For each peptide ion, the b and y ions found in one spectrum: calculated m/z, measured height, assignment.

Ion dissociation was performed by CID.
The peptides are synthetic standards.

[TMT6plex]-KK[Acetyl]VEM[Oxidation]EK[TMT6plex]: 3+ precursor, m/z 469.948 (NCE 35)
<peaks>
- 188.642   6 [y1++]
- 253.163   3 [y2++]
- 264.689   15 [b2++]
- 314.223   29 [b3++]
- 326.681   37 [y3++]
- 358.265   8 [b1]
- 376.276   84 [y1]
- 378.744   44 [b4++]
- 391.202   41 [y4++]
- 440.736   37 [y5++]
- 452.262   100 [b5++]
- 505.318   71 [y2]
- 516.784   21 [b6++]
- 525.789   15 [y6++]
- 528.371   39 [b2]
- 627.439   62 [b3]
- 652.354   40 [y3]
- 756.482   19 [b4]
- 781.396   18 [y4]
- 880.465   3 [y5]
</peaks>

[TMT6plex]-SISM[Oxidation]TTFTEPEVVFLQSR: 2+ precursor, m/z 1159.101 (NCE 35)
<peaks>
- 430.286   10 [b2]
- 517.318   10 [b3]
- 650.362   20 [y5]
- 749.430   10 [y6]
- 848.499   20 [y7]
- 866.449   10 [b6]
- 1013.518   10 [b7]
- 1074.594   100 [y9]
- 1114.565   10 [b8]
- 1203.637   20 [y10]
- 1243.608   40 [b9]
- 1304.684   30 [y11]
- 1451.753   20 [y12]
- 1552.801   20 [y13]
- 1653.848   10 [y14]
</peaks>

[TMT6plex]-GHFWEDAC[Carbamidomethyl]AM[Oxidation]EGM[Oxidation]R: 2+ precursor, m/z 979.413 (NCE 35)
<peaks>
- 424.251   13 [b2]
- 571.319   20 [b3]
- 757.398   13 [b4]
- 886.441   27 [b5]
- 957.359   33 [y8]
- 1001.468   100 [b6]
- 1072.386   13 [y9]
- 1387.508   7 [y11]
- 1579.651   7 [b11]
</peaks>